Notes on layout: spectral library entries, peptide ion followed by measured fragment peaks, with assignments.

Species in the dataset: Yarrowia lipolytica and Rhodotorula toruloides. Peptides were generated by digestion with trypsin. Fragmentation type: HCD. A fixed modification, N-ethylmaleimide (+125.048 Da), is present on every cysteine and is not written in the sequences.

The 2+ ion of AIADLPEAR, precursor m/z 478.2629
```
110.07 | 2,
120.08 | 2,
129.10 | 2,
130.09 | 1,
136.07 | 2,
147.11 | 3,
157.13 | 84 = a2,
157.15 | 1,
166.06 | 1,
173.13 | 2,
175.12 | 5 = y1,
178.32 | 3,
185.13 | 31 = b2,
187.07 | 1 = internal AD,
197.13 | 1,
201.12 | 2,
217.14 | 3,
227.10 | 1 = internal PE,
236.63 | 2 = y4^2+,
246.15 | 10 = y2,
251.15 | 2,
253.19 | 1,
256.16 | 4 = b3,
260.20 | 3,
274.15 | 2,
274.18 | 1,
289.16 | 2,
293.17 | 2 = y5^2+,
300.15 | 6 = internal IAD,
347.23 | 2,
364.23 | 1,
371.19 | 10 = b4,
404.67 | 1,
419.68 | 1,
425.73 | 1,
426.19 | 2,
434.69 | 1,
435.19 | 1,
441.20 | 2,
447.73 | 2,
448.22 | 1,
454.23 | 2,
455.22 | 6 = y4-NH3,
456.28 | 2,
462.73 | 1,
463.23 | 2,
472.25 | 44 = y4,
537.78 | 6,
576.81 | 1,
579.29 | 1,
584.32 | 1,
585.23 | 1,
585.33 | 45 = y5,
594.32 | 2,
623.37 | 1,
650.86 | 2,
656.36 | 2,
700.36 | 28 = y6,
753.38 | 2 = y7-H2O,
754.37 | 1 = y7-NH3,
771.40 | 100 = y7,
937.50 | 3
```
Estimated probability: 0.99

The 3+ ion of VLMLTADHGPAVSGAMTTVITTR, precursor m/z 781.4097
```
178.32 | 8,
185.16 | 19 = a2,
213.16 | 17 = b2,
216.10 | 3 = internal SGA,
217.14 | 3,
229.09 | 16,
316.15 | 3,
330.14 | 5,
344.20 | 10 = b3,
369.21 | 3,
377.21 | 7 = y3,
397.21 | 4,
415.22 | 5,
457.28 | 3 = b4,
490.30 | 14 = y4,
553.78 | 7 = b11^2+,
589.36 | 15 = y5,
603.32 | 5 = b12^2+,
637.83 | 3 = b13-H2O^2+,
666.34 | 8 = b14-H2O^2+,
671.69 | 7,
690.41 | 22 = y6,
699.37 | 10,
705.37 | 4,
710.86 | 4 = b15^2+,
769.72 | 4,
775.39 | 14 = precursor-H2O^3+,
784.91 | 15,
791.46 | 35 = y7,
820.40 | 5,
834.44 | 10,
858.41 | 14,
868.43 | 6 = b18-H2O^2+,
884.97 | 14,
892.95 | 4 = y18^2+,
914.95 | 23,
917.97 | 3 = b19-H2O^2+,
922.50 | 17 = y8,
933.47 | 4,
934.46 | 5 = y19-H2O^2+,
938.48 | 4 = b9,
943.47 | 23 = y19^2+,
958.50 | 8,
964.48 | 28,
991.01 | 6 = y20-H2O^2+,
993.51 | 9,
1000.02 | 23 = y20^2+,
1007.03 | 100,
1014.02 | 6,
1032.54 | 4 = y10-H2O,
1050.55 | 17 = y10,
1056.53 | 9 = y21-H2O^2+,
1057.56 | 10,
1064.53 | 8,
1065.54 | 60 = y21^2+,
1106.56 | 14 = b11,
1119.57 | 6 = y11-H2O,
1122.07 | 8 = y22^2+,
1137.59 | 24 = y11,
1205.63 | 15 = b12,
1292.66 | 4 = b13,
1349.68 | 3 = b14,
1420.72 | 11 = b15,
1461.78 | 4 = y15
```
Estimated probability: 0.99

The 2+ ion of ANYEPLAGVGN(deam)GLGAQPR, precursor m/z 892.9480
```
114.06 | 2,
136.07 | 7 = Imm-Y,
145.30 | 3,
145.31 | 2,
169.06 | 3 = b2-NH3,
178.32 | 3,
183.15 | 6 = internal PL-CO,
186.09 | 20 = b2,
211.14 | 5 = internal PL,
265.12 | 2 = internal YE-CO,
272.17 | 9 = y2,
278.11 | 3 = internal NY,
282.18 | 5 = internal PLA,
293.11 | 9 = internal YE,
304.13 | 6,
339.20 | 4 = internal PLAG,
349.15 | 22 = b3,
353.22 | 2,
390.17 | 2 = internal YEP,
393.21 | 2,
400.23 | 3 = y3,
407.16 | 3 = internal NYE,
410.27 | 3,
433.17 | 4,
435.15 | 2,
438.27 | 6 = internal PLAGV,
450.20 | 6 = a4,
460.18 | 2 = b4-H2O,
461.17 | 5 = b4-NH3,
478.19 | 12 = b4,
528.29 | 7 = y5,
546.25 | 2,
549.29 | 2 = y12^2+,
575.25 | 2 = b5,
610.32 | 2,
641.37 | 3 = y6,
645.35 | 4,
654.36 | 59 = y14^2+,
671.30 | 2 = b6-NH3,
688.33 | 5 = b6,
698.39 | 34 = y7,
718.88 | 3 = y15^2+,
741.35 | 2 = b7-H2O,
742.34 | 4 = b7-NH3,
759.36 | 7 = b7,
795.41 | 2,
800.41 | 2 = y16^2+,
813.42 | 11 = y8,
816.39 | 2 = b8,
870.44 | 55 = y9,
883.94 | 2 = precursor-H2O^2+,
898.43 | 2 = b9-NH3,
915.45 | 7 = b9,
969.51 | 11 = y10,
977.53 | 2,
1026.53 | 65 = y11,
1026.79 | 2,
1036.54 | 2,
1097.57 | 35 = y12,
1210.65 | 8 = y13,
1289.69 | 3,
1307.70 | 100 = y14,
1418.73 | 2 = y15-H2O,
1436.75 | 6 = y15
```
Estimated probability: 0.99